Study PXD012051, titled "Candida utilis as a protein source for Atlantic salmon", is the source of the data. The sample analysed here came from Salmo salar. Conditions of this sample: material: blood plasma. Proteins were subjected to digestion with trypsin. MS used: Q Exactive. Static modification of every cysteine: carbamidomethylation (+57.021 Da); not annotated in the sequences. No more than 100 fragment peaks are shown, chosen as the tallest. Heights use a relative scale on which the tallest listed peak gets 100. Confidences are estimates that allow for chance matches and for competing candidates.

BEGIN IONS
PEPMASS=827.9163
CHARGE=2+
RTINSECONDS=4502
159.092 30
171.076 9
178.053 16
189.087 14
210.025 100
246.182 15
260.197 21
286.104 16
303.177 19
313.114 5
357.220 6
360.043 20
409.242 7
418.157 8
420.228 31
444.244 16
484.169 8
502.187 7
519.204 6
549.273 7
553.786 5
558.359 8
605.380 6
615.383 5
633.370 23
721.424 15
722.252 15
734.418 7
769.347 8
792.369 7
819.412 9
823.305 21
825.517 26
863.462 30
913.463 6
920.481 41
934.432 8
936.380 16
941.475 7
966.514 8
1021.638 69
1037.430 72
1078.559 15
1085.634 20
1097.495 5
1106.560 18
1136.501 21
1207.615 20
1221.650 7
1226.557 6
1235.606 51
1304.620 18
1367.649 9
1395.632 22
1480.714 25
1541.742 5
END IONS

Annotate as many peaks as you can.
260.197 (y2 +IK), 420.228 (y3 +C), 549.273 (y4 +E), 792.369 (y6 +GW), 357.220 (b3 +RSL), 633.370 (b5 +YI), 734.418 (b6 +T), 863.462 (b7 +E), 920.481 (b8 +G), 1106.560 (b9 +W), 553.786 (b9^2+), 1235.606 (b10 +E), 1395.632 (b11 +C), 1480.714 (y12-H2O), 1078.559 (a9), 1207.615 (a10), 819.412 (p-NH3^2+), 159.092 (imm. W)

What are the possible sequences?
* RSLYITEGWECIK: almost certain, 99%